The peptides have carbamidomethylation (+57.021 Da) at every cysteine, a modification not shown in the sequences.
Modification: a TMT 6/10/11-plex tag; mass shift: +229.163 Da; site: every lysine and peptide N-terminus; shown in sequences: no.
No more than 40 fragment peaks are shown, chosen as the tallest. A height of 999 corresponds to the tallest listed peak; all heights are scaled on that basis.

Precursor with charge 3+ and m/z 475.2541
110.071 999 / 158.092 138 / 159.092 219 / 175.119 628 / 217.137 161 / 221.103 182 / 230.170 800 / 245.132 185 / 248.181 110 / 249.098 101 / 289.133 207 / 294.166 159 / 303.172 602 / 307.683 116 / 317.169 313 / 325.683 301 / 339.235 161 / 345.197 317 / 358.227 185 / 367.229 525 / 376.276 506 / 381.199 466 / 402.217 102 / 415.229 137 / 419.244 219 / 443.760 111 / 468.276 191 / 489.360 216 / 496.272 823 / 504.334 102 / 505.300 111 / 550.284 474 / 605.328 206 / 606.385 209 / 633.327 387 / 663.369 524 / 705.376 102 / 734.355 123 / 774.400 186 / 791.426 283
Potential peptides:
1. HEHQLMLMR, 0.99
PTMs: only the fixed ones; Molecular formula: C58[13C]4H103N18[15N]O15S2; Calculated mass: 1422.7427 Da; Error: -1.6 ppm; Matched intensity: 65%; Cleavages seen: 7 of 8; Stretches of unproven order: L7-M8
Labelled peaks:
110.071 999 "imm. H" / 158.092 138 "y1-NH3" / 159.092 219 "unknown" / 175.119 628 "y1" / 217.137 161 "int(LM-CO)" / 221.103 182 "unknown" / 230.170 800 "tag ion" / 245.132 185 "int(LM)" / 248.181 110 "unknown" / 249.098 101 "unknown" / 289.133 207 "y2-NH3" / 294.166 159 "unknown" / 303.172 602 "unknown" / 307.683 116 "unknown" / 317.169 313 "b3++" / 325.683 301 "unknown" / 339.235 161 "a1" / 345.197 317 "unknown" / 358.227 185 "unknown" / 367.229 525 "b1" / 376.276 506 "unknown" / 381.199 466 "b4++" / 402.217 102 "y3-NH3" / 415.229 137 "unknown" / 419.244 219 "y3" / 443.760 111 "unknown" / 468.276 191 "a2" / 489.360 216 "unknown" / 496.272 823 "b2" / 504.334 102 "unknown" / 505.300 111 "unknown" / 550.284 474 "y4" / 605.328 206 "unknown" / 606.385 209 "unknown" / 633.327 387 "b3" / 663.369 524 "y5" / 705.376 102 "unknown" / 734.355 123 "unknown" / 774.400 186 "y6-NH3" / 791.426 283 "y6"

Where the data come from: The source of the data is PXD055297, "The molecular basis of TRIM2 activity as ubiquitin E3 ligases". The study covers Homo sapiens and Mus musculus. Sample conditions: method: TMT isobaric labelling, high pH reversed-phase fractionation, nanoLC-MS/MS DDA; fraction: fraction 10. Peptides were generated by digestion with trypsin. Precursors were fragmented using HCD.